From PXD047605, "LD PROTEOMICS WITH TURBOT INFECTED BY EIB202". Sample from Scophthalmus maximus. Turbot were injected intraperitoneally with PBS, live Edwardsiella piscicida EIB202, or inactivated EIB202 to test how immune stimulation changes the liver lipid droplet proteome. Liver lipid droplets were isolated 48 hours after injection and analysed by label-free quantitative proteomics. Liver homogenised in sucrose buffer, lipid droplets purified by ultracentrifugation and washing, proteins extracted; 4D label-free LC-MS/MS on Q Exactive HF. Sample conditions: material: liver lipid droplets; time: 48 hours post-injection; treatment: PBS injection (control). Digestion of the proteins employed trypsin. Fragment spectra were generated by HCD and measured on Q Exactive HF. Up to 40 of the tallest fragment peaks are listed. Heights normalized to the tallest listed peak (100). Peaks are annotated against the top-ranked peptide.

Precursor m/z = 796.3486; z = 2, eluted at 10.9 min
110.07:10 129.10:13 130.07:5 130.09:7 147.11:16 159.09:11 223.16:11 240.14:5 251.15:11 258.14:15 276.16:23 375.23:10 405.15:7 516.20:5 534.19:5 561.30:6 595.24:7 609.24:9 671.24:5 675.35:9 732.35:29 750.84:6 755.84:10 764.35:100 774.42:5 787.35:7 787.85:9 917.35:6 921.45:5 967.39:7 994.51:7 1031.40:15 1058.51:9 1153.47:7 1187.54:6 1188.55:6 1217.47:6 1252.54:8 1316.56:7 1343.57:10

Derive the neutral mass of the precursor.
Applying (m/z − 1.00728) × 2 yields 1590.683 Da.

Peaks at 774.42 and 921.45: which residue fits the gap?
gap=147.03; residue=methionine (M) with oxidation; residue mass=147.04

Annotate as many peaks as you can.
y1 +K (147.11); y2 +E (276.16); y3 +V (375.23); y4 +W (561.30); y5 +N (675.35); y6 +V (774.42); y7 +M[+15.9949] (921.45); y8 +H (1058.51); y9 +E (1187.54); b3 +M[+15.9949]EQ (405.15); b4 +E (534.19); b5 +H (671.24); b7 +M[+15.9949]V (917.35); b8 +N (1031.40); b8 2+ (516.20); b9 +W (1217.47); b9 2+ (609.24); b10 +V (1316.56); y1-H2O (129.10); y1-NH3 (130.09); y2-H2O (258.14); y8-CH4SO (994.51); b8-CH4SO (967.39); b9-CH4SO (1153.47); b10-CH4SO (1252.54); precursor-CH4SO 2+ (764.35); precursor-H2O 2+ (787.35); precursor-NH3 2+ (787.85); imm H (110.07); imm W (159.09)

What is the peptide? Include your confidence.
M[+15.9949]EQEHM[+15.9949]VNWVEK (prob. 0.99)

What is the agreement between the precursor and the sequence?
Error +1.2 ppm vs. calculated m/z 796.3476.

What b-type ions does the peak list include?
b3, b4, b5, b7, b8, b9 and b10.

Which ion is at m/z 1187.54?
m/z 1187.54 represents y9, namely the last 9 residues (EHMVNWVEK), charge 1+.

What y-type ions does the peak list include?
y1, y2, y3, y4, y5, y6, y7, y8 and y9.